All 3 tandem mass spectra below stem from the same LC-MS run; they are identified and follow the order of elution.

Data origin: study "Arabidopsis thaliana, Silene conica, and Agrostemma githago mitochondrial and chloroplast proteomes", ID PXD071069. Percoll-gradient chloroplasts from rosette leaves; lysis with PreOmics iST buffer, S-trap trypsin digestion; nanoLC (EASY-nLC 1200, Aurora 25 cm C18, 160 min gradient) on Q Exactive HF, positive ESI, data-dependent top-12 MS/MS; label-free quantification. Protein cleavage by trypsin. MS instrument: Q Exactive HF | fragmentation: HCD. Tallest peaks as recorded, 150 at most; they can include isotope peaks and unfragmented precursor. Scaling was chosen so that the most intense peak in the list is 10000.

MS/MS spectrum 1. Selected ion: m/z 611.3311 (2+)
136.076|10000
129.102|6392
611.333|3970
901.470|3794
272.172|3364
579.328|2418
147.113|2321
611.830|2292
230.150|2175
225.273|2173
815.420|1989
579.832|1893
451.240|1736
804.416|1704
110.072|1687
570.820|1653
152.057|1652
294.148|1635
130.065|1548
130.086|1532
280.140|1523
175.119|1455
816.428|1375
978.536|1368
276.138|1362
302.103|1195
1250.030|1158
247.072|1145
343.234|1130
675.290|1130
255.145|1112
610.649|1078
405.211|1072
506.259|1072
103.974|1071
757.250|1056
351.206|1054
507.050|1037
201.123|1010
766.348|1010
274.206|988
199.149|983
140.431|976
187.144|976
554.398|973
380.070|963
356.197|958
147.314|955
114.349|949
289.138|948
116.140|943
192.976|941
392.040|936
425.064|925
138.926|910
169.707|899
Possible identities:
* KDSNATVVLM[+15.9949]K [very likely, 90%]
Identified fragments:
129.102  y1-18
611.333  parent^2
579.328  parent-64^2
147.113  y1
611.830  parent^2 isotope
230.150  y2-64
815.420  b8
579.832  parent-64^2 isotope
294.148  y2
130.086  y1-17
816.428  b8 isotope
978.536  y9
276.138  y2-18
343.234  y3-64

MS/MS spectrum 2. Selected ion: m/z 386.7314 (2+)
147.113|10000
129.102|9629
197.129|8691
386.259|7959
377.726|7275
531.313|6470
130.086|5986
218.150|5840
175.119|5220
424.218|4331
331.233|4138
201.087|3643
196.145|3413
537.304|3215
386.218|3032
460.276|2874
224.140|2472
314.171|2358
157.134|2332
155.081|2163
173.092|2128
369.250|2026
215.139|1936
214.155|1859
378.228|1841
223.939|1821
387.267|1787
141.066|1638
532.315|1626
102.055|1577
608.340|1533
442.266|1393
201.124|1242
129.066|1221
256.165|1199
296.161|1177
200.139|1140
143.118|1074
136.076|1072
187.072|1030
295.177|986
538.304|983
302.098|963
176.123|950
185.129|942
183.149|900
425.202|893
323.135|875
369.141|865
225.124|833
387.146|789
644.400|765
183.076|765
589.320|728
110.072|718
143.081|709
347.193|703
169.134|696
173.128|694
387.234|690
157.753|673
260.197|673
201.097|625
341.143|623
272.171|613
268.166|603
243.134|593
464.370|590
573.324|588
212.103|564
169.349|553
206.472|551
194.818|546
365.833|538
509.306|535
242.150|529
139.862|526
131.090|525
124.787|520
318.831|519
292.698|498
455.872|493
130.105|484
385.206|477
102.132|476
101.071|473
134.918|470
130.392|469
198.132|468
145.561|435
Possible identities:
* QLAELAK [near certain, 99%]
Identified fragments:
147.113  y1
129.102  y1-18
377.726  parent-18^2
531.313  y5
130.086  y1-17
218.150  y2
424.218  b4-18
331.233  y3
201.087  internal AE
537.304  b5-18
460.276  y4
224.140  b2-18
314.171  internal LAE
157.134  internal LA-28
173.092  internal AE-28
215.139  internal EL-28
214.155  a2
378.228  parent-18^2 isotope
532.315  y5 isotope
102.055  E immonium
608.340  b6-18
442.266  y4-18
201.124  y2-17
296.161  b3-17
200.139  y2-18
295.177  b3-18
538.304  b5-18 isotope
185.129  internal LA
425.202  b4-17
225.124  b2-17
644.400  y6
183.076  internal AE-18
243.134  internal EL
242.150  b2
131.090  y1-17 isotope
130.105  y1-18 isotope
385.206  internal AELA
101.071  a1

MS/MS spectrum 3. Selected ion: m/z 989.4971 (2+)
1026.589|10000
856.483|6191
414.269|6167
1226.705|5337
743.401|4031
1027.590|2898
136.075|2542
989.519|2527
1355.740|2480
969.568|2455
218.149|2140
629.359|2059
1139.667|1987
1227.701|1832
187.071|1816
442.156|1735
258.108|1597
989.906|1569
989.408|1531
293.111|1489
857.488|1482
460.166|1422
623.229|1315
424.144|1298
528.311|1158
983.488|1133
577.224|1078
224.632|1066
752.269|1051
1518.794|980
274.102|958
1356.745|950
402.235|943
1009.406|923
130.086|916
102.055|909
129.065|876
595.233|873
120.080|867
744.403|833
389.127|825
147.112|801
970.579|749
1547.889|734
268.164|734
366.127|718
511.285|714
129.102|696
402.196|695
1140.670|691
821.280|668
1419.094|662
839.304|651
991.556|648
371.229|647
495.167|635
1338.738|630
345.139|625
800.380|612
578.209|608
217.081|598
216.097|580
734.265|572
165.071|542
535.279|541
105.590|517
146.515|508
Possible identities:
* AGESDYESLGIINTNPVAK [very likely, 90%]
Identified fragments:
1026.589  y10
856.483  y8
414.269  y4
1226.705  y12
743.401  y7
1027.590  y10 isotope
136.075  Y immonium
1355.740  y13
969.568  y9
218.149  y2
629.359  y6
1139.667  y11
1227.701  y12 isotope
187.071  internal GE
442.156  b5-18
258.108  b3
293.111  internal YE
857.488  y8 isotope
460.166  b5
623.229  b6
528.311  y5
752.269  b7
274.102  internal GES
1356.745  y13 isotope
1009.406  b10
130.086  y1-17
102.055  E immonium
129.065  b2
595.233  a6
744.403  y7 isotope
389.127  internal GESD
147.112  y1
970.579  y9 isotope
268.164  internal PVA
366.127  internal SDY
511.285  y5-17
129.102  y1-18
1140.670  y11 isotope
839.304  b8
371.229  internal SLGI
495.167  internal ESDY
345.139  b4
217.081  internal ES
216.097  internal NT
734.265  b7-18